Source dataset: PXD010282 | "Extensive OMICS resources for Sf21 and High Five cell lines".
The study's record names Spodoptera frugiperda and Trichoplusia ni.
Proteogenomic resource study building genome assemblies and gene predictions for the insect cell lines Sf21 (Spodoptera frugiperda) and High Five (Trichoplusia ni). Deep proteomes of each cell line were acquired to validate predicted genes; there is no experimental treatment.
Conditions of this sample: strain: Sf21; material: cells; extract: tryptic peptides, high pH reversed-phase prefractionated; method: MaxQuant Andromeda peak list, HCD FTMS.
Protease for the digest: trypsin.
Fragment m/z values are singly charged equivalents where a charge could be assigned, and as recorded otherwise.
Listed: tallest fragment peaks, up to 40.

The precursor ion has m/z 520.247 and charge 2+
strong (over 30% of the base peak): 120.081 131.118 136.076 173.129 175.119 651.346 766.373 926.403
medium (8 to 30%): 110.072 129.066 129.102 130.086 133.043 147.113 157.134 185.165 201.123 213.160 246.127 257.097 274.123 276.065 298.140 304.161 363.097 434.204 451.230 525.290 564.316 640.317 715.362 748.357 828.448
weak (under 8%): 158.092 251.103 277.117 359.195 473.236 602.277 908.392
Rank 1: LC(cam)DSLFER
Conf.: confident, 99%
Mods: carbamidomethylation on C2 | Intensity explained: 59% | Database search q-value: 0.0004 | Residues whose order the peaks leave open: none
Identified fragments: 175.119 is y1, 304.161 is y2, 451.230 is y3, 564.316 is y4, 651.346 is y5, 766.373 is y6, 926.403 is y7, 274.123 is b2, 158.092 is y1-NH3, 434.204 is y3-NH3, 748.357 is y6-H2O, 908.392 is y7-H2O, 246.127 is a2, 173.129 is int. SL-CO, 201.123 is int. SL, 276.065 is int. C(cam)D, 277.117 is int. FE, 363.097 is int. C(cam)DS, 120.081 is immonium F, 133.043 is immonium C(cam)